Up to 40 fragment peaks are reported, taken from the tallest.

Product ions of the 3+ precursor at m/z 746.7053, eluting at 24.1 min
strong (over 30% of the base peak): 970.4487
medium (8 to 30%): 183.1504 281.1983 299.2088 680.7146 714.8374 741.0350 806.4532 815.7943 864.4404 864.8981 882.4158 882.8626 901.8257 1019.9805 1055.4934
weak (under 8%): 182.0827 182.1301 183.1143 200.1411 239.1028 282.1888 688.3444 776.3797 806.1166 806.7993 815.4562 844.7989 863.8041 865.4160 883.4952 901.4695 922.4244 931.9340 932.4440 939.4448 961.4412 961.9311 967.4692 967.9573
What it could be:
- KAVPDAVESRYSRTEGSLDGT | 0.60
- anything else | 0.40
Measured neutral mass: 2237.094 Da
Peak labels: 714.8374 -> y13^2+, 970.4487 -> y18^2+, 1019.9805 -> y19^2+, 1055.4934 -> y20^2+, 200.1411 -> b2, 299.2088 -> b3, 961.4412 -> y18-H2O^2+, 961.9311 -> y18-NH3^2+, 182.1301 -> b2-H2O, 183.1143 -> b2-NH3, 281.1983 -> b3-H2O, 865.4160 -> b16-NH3^2+, 741.0350 -> prec-NH3^3+

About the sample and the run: Origin (species): Homo sapiens. Healthy donors gave serum before a meal and 3, 5, 7 and 9 h after a meal to follow how microbiota-derived (non-human) peptides in the bloodstream change over time after food intake. Serum peptidomes were searched against a combined human and human-microbiota protein database. Prep note: protease digestion skipped. The mass spectrometer was Q Exactive HF.